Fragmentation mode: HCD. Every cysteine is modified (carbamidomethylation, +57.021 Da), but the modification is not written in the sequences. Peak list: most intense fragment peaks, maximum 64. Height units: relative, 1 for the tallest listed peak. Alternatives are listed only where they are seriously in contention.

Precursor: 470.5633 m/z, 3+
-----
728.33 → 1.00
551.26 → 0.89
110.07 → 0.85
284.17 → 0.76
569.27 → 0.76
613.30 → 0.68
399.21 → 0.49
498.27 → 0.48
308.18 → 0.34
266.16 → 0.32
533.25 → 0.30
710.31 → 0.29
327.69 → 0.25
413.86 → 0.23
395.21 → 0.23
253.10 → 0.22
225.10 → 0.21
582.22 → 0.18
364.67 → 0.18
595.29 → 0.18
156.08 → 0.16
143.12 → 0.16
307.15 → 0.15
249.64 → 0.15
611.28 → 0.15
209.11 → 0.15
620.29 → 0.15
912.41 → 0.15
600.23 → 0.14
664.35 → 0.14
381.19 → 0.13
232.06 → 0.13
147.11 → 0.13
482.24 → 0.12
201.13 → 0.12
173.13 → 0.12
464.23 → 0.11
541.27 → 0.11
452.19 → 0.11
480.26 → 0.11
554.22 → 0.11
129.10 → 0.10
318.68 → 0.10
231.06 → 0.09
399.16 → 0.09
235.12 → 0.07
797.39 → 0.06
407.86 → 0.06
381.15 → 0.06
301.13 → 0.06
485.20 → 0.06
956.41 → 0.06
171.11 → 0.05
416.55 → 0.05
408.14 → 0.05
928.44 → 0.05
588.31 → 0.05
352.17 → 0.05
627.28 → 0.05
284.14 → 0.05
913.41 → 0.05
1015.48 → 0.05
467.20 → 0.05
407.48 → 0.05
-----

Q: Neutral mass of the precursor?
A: Neutral mass: 1408.668 Da; formula: (m/z − 1.00728) × 3.

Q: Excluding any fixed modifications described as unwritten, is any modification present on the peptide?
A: No modification to report.

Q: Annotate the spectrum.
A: 147.11 = y1, 284.17 = y2, 399.21 = y3, 498.27 = y4, 249.64 = y4^2, 613.30 = y5, 307.15 = y5^2, 728.33 = y6, 364.67 = y6^2, 928.44 = y8, 1015.48 = y9, 620.29 = y11^2, 413.86 = y11^3, 171.11 = b2, 308.18 = b3, 395.21 = b4, 482.24 = b5, 569.27 = b6, 797.39 = b8, 912.41 = b9, 129.10 = y1-H2O, 266.16 = y2-H2O, 381.19 = y3-H2O, 480.26 = y4-H2O, 595.29 = y5-H2O, 710.31 = y6-H2O, 611.28 = y11-H2O^2, 464.23 = b5-H2O, 551.26 = b6-H2O, 664.35 = b7-H2O, 143.12 = a2, 541.27 = a6, 173.13 = SL-CO internal, 201.13 = SL internal, 209.11 = AH internal, 225.10 = HS internal, 231.06 = DD internal, 253.10 = DH internal, 352.17 = VDH internal, 399.16 = HSSS internal, 110.07 = Imm-H

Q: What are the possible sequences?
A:
1) VAHSSSLDDVDHK: confident, 99%